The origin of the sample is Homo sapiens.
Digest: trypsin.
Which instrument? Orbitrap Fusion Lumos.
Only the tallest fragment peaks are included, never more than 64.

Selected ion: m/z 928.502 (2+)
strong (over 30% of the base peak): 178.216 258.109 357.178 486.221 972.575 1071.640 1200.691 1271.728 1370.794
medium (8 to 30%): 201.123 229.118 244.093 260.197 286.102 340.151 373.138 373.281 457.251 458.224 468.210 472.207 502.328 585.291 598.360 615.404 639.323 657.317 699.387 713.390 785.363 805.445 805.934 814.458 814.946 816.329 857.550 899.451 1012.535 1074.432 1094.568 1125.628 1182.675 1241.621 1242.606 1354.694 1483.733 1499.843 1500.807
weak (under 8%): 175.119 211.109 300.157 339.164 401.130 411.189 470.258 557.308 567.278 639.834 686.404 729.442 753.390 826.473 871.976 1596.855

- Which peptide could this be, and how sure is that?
  LDQEVAEVDKNIELLK (high, 99%)

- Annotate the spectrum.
  1271.728 -> y11 | 486.221 -> b4 | 357.178 -> b3 | 1200.691 -> y10 | 1071.640 -> y9 | 1370.794 -> y12 | 258.109 -> internal QE | 972.575 -> y8 | 857.550 -> y7 | 260.197 -> y2 | 585.291 -> b5 | 373.138 -> internal DQE | 373.281 -> y3 | 340.151 -> b3-17 | 472.207 -> internal DQEV | 229.118 -> b2 | 805.445 -> y14-18^2+ | 244.093 -> internal DQ | 814.458 -> y14^2+ | 1483.733 -> b13 | 502.328 -> y4 | 1354.694 -> b12 | 805.934 -> y14-17^2+ | 1241.621 -> b11 | 615.404 -> y5 | 458.224 -> a4 | 468.210 -> b4-18 | 785.363 -> b7 | 201.123 -> a2 | 1182.675 -> y10-18 | 1499.843 -> y13 | 871.976 -> y15^2+ | 300.157 -> internal EVA | 211.109 -> b2-18 | 339.164 -> b3-18 | 567.278 -> b5-18 | 729.442 -> y6

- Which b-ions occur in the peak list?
  b2, b3, b4, b5, b7, b11, b12 and b13.

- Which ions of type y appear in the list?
  y2, y3, y4, y5, y6, y7, y8, y9, y10, y11, y12, y13, y14 and y15.